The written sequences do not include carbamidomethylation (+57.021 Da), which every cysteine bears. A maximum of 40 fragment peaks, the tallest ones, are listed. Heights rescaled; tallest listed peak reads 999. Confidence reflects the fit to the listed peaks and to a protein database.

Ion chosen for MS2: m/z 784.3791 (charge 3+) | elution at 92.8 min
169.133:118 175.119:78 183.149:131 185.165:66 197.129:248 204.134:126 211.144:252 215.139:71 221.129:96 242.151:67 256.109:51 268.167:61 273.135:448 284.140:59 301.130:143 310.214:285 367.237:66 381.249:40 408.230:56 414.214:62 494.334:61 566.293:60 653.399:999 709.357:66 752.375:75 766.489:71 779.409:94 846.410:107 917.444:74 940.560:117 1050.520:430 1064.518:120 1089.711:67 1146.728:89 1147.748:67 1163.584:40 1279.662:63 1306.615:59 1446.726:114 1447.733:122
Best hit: NWITFNEPWVFAHAGYDVGK
P(correct): 90%
Modifications: none; Calculated monoisotopic mass: 2350.1171 Da; Mass error: -0.7 ppm; Bond coverage: 9 of 19; Stretches of unproven order: N1-W2, T4-E7, P8-W9, A14-V18, G19-K20
Peak identities: 204.13 -> y2, 273.14 -> a2, 301.13 -> b2, 414.21 -> b3, 709.36 -> y7, 846.41 -> y8, 917.44 -> y9, 1064.52 -> y10, 1163.58 -> y11, 1446.73 -> y13, 1447.73 -> y13 iso1

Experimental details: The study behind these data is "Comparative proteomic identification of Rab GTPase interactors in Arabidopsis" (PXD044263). Sample source (organism): Arabidopsis thaliana. Experimental condition: strain: Col-0; material: roots; treatment: naphthyl acetic acid; dose: 5 µM; time: 3 days after treatment (17 days growth); medium: 0.3x Murashige and Skoog, 1% sucrose, liquid; extract: anti-GFP co-immunoprecipitation of crosslinked microsomes. Proteins were proteolysed with trypsin. Instrument used: Q Exactive.